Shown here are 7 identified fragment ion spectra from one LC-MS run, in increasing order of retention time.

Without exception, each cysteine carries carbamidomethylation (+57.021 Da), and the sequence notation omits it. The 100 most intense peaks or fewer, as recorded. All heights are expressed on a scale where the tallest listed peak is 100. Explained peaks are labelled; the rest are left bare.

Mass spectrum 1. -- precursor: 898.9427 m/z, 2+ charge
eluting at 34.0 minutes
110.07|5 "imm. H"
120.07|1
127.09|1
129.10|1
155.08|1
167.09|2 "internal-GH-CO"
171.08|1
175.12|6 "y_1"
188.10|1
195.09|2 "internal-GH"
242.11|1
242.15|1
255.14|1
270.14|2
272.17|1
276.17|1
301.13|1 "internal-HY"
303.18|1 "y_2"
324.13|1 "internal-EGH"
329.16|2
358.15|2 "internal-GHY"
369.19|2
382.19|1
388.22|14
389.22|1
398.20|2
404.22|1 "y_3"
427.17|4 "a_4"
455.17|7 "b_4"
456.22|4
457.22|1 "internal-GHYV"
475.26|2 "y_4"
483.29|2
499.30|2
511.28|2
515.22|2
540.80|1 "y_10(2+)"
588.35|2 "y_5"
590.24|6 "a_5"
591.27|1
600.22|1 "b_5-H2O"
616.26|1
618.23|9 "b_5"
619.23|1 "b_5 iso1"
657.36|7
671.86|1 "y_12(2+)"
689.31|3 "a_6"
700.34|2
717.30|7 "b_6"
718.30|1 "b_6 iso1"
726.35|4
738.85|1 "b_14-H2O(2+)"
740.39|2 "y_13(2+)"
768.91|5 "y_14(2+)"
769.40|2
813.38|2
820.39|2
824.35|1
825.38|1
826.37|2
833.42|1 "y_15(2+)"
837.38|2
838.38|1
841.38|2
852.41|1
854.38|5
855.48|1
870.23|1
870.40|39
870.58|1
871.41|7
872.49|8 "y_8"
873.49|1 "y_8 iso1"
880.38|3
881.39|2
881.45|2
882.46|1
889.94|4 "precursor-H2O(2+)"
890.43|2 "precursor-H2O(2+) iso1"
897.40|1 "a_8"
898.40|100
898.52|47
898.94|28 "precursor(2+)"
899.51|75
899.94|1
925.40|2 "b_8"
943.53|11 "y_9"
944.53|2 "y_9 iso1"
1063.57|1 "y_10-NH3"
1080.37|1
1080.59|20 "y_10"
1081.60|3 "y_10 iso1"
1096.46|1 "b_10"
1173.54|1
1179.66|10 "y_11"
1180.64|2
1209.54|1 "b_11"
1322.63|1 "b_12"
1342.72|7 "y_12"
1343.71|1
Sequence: MEGHYVHAGNIIATQR
Estimated confidence: confident

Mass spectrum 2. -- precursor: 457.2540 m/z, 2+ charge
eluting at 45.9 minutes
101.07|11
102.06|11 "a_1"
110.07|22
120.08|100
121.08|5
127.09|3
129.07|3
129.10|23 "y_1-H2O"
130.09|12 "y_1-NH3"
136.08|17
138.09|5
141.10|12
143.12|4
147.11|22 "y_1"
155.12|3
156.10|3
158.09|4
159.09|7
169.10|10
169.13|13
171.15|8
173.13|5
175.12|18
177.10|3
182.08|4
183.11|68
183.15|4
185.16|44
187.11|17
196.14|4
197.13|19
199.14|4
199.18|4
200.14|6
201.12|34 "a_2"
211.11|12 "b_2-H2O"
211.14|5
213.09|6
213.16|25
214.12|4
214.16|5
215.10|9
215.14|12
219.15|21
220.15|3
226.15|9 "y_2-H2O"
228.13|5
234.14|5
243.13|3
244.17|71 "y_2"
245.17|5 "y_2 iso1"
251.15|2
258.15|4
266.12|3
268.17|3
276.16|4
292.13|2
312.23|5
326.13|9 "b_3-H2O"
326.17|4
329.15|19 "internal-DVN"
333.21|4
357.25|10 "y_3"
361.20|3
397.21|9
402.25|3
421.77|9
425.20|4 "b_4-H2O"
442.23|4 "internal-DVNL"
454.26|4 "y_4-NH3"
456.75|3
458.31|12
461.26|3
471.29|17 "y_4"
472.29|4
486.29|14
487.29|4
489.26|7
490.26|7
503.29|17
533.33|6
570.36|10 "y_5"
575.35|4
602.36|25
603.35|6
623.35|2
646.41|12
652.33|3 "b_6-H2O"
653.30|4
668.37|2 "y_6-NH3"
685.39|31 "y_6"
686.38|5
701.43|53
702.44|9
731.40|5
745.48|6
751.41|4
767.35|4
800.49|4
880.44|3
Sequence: EVDVNLPK
Estimated confidence: confident

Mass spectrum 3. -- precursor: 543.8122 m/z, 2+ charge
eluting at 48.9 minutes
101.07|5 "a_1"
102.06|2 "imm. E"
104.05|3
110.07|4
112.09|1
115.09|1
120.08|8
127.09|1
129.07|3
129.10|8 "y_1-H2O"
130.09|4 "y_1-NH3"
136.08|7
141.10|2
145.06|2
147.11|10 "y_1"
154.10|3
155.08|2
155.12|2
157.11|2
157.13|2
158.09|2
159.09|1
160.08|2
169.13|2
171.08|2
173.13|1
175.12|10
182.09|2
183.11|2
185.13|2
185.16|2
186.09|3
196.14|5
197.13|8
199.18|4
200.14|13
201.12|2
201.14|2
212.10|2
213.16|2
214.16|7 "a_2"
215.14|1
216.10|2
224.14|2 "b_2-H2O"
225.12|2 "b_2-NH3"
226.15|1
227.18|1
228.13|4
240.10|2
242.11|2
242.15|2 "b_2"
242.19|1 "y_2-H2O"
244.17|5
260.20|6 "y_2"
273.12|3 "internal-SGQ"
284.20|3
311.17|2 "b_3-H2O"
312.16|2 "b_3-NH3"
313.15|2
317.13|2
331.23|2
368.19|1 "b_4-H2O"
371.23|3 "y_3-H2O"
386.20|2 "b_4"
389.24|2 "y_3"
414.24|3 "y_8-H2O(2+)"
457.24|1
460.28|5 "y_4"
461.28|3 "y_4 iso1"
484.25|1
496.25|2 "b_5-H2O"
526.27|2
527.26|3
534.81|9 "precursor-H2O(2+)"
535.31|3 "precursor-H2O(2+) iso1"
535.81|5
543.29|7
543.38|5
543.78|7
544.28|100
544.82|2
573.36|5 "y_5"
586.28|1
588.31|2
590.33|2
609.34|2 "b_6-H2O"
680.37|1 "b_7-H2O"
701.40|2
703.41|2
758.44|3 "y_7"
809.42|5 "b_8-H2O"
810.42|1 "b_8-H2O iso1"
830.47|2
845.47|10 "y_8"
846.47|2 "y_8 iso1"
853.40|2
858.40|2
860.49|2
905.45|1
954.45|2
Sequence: QLSGQLAELK
Estimated confidence: confident

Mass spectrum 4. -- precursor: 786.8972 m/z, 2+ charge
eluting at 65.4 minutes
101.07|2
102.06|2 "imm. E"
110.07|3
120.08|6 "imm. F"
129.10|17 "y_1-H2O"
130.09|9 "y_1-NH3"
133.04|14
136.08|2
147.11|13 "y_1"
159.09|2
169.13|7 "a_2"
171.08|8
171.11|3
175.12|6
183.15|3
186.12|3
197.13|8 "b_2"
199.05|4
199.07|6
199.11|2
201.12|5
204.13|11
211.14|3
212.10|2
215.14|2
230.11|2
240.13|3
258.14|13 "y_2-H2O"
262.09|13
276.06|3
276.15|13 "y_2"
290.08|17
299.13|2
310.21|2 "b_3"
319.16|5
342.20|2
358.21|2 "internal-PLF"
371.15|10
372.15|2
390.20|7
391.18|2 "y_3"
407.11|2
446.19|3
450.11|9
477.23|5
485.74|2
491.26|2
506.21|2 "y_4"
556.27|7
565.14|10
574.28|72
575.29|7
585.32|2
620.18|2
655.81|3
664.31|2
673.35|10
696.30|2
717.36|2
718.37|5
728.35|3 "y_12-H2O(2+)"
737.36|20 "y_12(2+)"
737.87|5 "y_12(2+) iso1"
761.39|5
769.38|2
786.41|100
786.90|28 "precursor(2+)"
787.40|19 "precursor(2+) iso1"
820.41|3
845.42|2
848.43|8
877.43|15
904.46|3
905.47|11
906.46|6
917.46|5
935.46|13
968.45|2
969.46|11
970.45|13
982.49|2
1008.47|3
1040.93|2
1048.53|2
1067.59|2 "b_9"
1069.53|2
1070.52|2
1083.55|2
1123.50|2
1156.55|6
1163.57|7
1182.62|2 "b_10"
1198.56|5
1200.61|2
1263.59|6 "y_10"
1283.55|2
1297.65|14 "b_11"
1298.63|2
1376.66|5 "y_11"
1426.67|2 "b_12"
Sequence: VPLFIRPEDDDEK
Estimated confidence: confident
Likely also present: CECDMGFVPSADGK/2 at m/z 786.81, with y_2 204.13, b_2 290.08, y_3 319.16, b_3 450.11, y_5 477.23, b_4 565.14, y_6 574.28, y_7 673.35, y_9 877.43, y_11 1123.50

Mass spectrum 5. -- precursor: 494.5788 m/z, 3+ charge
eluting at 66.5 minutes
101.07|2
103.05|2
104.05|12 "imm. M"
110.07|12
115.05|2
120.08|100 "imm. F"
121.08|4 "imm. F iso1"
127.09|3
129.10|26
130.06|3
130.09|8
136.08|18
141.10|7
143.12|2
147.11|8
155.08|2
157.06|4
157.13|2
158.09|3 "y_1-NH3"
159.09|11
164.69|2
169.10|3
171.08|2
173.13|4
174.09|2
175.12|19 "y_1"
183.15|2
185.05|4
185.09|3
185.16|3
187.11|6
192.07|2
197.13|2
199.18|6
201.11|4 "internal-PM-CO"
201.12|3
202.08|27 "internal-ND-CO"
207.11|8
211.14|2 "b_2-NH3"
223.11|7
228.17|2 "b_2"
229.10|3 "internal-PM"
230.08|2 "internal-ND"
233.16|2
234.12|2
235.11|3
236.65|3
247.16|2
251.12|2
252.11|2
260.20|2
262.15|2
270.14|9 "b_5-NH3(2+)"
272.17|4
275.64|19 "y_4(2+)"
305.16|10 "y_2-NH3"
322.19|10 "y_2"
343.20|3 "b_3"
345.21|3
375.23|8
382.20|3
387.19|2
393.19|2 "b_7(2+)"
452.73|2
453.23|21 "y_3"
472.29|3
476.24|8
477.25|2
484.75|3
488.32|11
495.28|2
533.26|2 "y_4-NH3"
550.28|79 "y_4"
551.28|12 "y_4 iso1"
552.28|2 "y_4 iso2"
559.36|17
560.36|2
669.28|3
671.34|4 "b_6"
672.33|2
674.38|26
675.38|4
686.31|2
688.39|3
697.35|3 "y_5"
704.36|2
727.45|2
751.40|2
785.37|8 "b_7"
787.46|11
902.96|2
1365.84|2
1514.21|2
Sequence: VKDVNDNFPMFR
Estimated confidence: confident

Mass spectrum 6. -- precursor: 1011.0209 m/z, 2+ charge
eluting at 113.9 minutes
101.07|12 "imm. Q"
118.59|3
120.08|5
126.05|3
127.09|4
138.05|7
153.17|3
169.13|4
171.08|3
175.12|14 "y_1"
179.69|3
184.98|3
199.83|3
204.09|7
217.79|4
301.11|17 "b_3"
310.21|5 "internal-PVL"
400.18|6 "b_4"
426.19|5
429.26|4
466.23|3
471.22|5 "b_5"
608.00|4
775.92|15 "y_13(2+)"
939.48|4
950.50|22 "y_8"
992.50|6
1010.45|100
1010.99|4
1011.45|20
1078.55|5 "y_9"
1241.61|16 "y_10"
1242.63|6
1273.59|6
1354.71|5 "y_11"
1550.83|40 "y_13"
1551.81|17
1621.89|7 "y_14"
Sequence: GDQVAPVLYQPHLEALDR
Estimated confidence: fairly confident

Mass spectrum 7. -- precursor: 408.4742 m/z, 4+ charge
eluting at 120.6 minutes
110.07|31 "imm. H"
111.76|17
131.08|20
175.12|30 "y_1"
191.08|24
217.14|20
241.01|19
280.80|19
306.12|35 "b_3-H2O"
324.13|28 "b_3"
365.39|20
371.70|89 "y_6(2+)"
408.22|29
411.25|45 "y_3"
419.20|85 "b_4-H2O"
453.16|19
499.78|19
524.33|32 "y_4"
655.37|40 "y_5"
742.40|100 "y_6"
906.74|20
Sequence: EGHLPEILSMIHVR
Estimated confidence: fairly confident

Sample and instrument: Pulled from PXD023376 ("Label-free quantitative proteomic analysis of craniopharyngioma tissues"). Origin (species): Homo sapiens. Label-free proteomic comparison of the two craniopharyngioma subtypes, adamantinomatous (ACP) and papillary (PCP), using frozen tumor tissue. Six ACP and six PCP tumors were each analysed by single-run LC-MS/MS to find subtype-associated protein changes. Frozen tumor tissue digested with trypsin; label-free nanoLC-MS/MS on Ultimate 3000 RSLC with EASY-Spray C18 50 cm column coupled to Q Exactive Plus, data-dependent top-15 HCD acquisition. The sample: material: tumor tissue; clinical group: papillary craniopharyngioma. Proteolysis: trypsin. Setup: Q Exactive Plus, HCD.